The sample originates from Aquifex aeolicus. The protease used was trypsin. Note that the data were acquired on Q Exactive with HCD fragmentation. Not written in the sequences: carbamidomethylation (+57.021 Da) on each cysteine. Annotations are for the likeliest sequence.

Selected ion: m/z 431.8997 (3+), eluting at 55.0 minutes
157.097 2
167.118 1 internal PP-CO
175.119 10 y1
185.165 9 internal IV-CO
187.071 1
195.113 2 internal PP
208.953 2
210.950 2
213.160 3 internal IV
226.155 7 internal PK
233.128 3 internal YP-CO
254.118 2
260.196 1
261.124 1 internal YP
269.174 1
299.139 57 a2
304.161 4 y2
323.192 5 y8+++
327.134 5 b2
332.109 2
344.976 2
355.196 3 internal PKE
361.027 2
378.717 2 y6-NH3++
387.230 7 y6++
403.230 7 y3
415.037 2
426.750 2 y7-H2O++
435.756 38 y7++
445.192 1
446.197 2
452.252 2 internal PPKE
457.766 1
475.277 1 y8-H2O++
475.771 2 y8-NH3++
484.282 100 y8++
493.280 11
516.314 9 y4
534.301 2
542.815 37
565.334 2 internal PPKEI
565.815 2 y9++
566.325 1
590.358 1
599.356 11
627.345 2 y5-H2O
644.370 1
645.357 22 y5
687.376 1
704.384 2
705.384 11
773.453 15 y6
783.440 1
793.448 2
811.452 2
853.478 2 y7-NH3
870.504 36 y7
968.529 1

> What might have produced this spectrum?
YYPPKEIVER (very high)